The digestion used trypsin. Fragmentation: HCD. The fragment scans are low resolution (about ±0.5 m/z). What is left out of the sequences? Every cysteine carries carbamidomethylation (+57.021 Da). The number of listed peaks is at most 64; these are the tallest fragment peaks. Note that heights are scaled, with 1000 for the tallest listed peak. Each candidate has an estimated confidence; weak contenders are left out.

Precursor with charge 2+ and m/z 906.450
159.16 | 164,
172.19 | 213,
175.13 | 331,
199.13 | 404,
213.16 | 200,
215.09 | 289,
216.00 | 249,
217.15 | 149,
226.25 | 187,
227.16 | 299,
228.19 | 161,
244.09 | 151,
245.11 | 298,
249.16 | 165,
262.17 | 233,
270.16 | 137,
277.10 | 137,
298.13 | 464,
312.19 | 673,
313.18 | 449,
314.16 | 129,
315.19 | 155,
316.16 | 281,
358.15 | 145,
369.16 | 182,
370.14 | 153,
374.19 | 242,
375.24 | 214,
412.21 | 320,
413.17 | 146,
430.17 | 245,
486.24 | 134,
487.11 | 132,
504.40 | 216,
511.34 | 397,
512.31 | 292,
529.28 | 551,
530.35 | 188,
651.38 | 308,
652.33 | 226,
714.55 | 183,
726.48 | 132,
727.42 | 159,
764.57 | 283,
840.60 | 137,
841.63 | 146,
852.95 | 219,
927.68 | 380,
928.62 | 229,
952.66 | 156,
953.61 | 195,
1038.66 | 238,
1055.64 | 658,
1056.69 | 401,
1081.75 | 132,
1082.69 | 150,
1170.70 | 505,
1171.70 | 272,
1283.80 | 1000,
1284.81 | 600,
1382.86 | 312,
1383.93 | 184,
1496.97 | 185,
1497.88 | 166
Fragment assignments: 1283.80 (y10); 1055.64 (y8); 1284.81 (y10 iso1); 529.28 (b5); 1170.70 (y9); 298.13 (b3-H2O); 1056.69 (y8 iso1); 511.34 (b5-H2O); 927.68 (y7); 175.13 (y1); 412.21 (b4-H2O); 1382.86 (y11); 651.38 (y5); 245.11 (y2-NH3); 215.09 (b2); 764.57 (y6); 316.16 (b3); 1171.70 (y9 iso1); 430.17 (b4); 1038.66 (y8-NH3); 262.17 (y2); 928.62 (y7 iso1); 504.40 (y4); 530.35 (b5 iso1); 1496.97 (y12); 1383.93 (y11 iso1); 1497.88 (y12 iso1); 486.24 (y4-H2O)
Possible peptides:
- [Carbamyl]-GNTNVLDQYIFELSR, probability 75%
Neutral mass: 1810.885 Da